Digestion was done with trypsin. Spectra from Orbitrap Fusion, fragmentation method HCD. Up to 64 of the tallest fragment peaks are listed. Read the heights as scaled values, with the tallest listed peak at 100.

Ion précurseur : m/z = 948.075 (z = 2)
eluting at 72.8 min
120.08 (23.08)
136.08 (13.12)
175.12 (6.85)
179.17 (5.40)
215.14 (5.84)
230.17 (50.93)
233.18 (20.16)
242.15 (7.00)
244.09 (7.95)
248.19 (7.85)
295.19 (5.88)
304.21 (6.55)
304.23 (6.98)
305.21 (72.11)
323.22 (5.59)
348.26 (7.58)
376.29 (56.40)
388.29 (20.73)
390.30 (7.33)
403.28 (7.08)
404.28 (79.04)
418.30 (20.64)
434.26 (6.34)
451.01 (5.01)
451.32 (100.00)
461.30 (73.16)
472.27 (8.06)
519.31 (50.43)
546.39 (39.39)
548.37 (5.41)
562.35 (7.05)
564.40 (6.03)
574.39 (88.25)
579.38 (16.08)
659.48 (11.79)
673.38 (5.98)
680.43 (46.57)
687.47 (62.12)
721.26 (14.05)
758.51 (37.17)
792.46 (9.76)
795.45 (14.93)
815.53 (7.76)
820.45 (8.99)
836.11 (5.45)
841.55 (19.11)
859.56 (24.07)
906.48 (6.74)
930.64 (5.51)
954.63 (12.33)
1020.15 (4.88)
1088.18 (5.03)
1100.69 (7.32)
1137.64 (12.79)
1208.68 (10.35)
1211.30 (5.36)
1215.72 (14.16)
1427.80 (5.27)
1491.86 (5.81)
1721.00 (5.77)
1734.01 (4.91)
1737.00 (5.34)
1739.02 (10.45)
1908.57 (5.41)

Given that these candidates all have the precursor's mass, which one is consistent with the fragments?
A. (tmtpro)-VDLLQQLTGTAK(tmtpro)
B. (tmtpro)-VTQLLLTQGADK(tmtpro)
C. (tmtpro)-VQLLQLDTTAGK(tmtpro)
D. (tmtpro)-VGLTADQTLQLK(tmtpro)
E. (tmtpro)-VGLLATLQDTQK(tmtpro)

Option E.

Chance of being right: 0.99
Annotation:
ion	m/z
y1	451.32
b3	574.39
b1	404.28
b2	461.30
tag ion	305.21
b4	687.47
a1	376.29
y3	680.43
a3	546.39
b5	758.51
b6	859.56
b6-H2O	841.55
y2	579.38
y4	795.45
b9	1215.72
y7	1137.64
b7-H2O	954.63
a4	659.48
y8	1208.68
internal-QD	244.09
b8	1100.69
y2-NH3	562.35
internal-LQ	242.15
y5-NH3	906.48
internal-TL	215.14
y11	1491.86
b11-NH3	1427.80